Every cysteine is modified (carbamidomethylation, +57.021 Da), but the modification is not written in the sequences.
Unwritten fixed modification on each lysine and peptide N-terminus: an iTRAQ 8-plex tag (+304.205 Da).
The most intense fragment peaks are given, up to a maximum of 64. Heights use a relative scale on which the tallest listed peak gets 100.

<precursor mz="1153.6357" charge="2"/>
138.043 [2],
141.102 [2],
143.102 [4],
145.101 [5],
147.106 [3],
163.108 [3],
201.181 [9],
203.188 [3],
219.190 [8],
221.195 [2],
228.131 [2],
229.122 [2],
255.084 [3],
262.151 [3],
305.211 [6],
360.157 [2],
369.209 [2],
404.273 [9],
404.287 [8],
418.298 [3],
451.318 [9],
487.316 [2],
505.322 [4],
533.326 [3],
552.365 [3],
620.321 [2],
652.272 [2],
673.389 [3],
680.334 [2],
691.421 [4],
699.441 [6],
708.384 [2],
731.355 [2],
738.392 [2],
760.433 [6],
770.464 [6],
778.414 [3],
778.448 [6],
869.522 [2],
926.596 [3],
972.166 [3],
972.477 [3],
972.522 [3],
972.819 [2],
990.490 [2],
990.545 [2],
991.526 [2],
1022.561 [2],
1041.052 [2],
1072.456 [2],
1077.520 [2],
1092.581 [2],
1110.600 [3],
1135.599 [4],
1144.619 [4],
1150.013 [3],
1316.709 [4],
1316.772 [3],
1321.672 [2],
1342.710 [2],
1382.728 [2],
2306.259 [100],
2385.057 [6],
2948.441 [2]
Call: VTWSPDGSFVGVAFTK (confidence 99%)
Elemental formula: C94[13C]14H164N24[15N]2O29; Precursor error: +0.0 ppm; Share of listed intensity explained: 22%; Order taken from the database: P5-D6, G7-V12
Peaks accounted for: 451.32 = y1; 552.37 = y2; 699.44 = y3; 770.46 = y4; 1316.77 = y10; 404.29 = b1; 505.32 = b2; 691.42 = b3; 778.45 = b4; 990.55 = b6; 487.32 = b2-H2O; 673.39 = b3-H2O; 760.43 = b4-H2O; 972.52 = b6-H2O; 1144.62 = precursor-H2O²⁺

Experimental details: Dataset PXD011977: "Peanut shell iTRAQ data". The sample is from Arachis hypogaea. Experimental condition: run type: fraction series; material: shell; extract: high-pH reversed-phase peptide fraction; itraq channels: mixed treatment conditions. Digestion was done with trypsin. Mass spectrometer: TripleTOF 5600.